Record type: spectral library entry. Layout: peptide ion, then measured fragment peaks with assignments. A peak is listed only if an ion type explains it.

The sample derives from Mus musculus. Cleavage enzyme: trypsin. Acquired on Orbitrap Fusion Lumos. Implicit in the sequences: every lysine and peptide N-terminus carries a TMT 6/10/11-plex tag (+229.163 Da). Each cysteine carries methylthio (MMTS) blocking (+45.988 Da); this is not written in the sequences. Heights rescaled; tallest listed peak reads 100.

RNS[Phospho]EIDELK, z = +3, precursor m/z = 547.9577
1055.528   2% = b7-H3PO4
975.554   5% = y6
957.543   1% = y6-H2O
926.487   1% = b6-H3PO4
846.511   6% = y5
733.428   20% = y4
715.417   2% = y4-H2O
698.382   1% = b4-H3PO4
618.401   17% = y3
600.391   5% = y3-H2O
584.811   2% = b8-H3PO4^2+
577.257   4% = b7^2+
569.334   1% = b3-H3PO4
541.954   5% = prec-H2O^3+
528.269   5% = b7-H3PO4^2+
515.299   100% = prec-H3PO4^3+
512.736   11% = b6^2+
489.359   14% = y2
483.287   2% = b2-NH3
463.747   18% = b6-H3PO4^2+
455.223   3% = b5^2+
406.234   3% = b5-H3PO4^2+
398.681   2% = b4^2+
376.275   17% = y1
349.692   24% = b4-H3PO4^2+
334.160   3% = b3^2+
285.171   16% = b3-H3PO4^2+
250.660   4% = b2^2+
245.076   1% = int DE
230.170   7% = whole tag
193.639   2% = b1^2+
102.055   2% = imm. E
Estimated probability: 0.99

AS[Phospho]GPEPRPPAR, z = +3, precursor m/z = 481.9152
805.432   2% = y7-NH3
751.322   4% = b5
723.327   1% = a5
693.416   1% = y6
676.388   13% = y6-NH3
653.345   26% = b5-H3PO4
586.323   4% = b10-H3PO4^2+
579.336   1% = y5-NH3
524.303   1% = b4-H3PO4
523.280   1% = y10-H3PO4^2+
519.303   3% = int PRPPA
502.741   2% = b7^2+
488.769   7% = y9^2+
468.204   1% = b2
460.259   1% = y8^2+
453.752   7% = b7-H3PO4^2+
449.255   100% = prec-H3PO4^3+
440.261   25% = y4
427.250   19% = b3-H3PO4
423.234   3% = y4-NH3
422.251   1% = y4-H2O
370.228   7% = b2-H3PO4
347.211   83% = y6^2+
343.209   2% = y3
338.698   6% = y6-NH3^2+
301.207   3% = b1
273.212   2% = a1
254.161   7% = int PR
230.170   7% = whole tag
220.634   2% = y4^2+
195.113   1% = int PP
175.119   13% = y1
158.092   1% = y1-NH3
112.087   1% = imm. R-NH3
Estimated probability: 0.99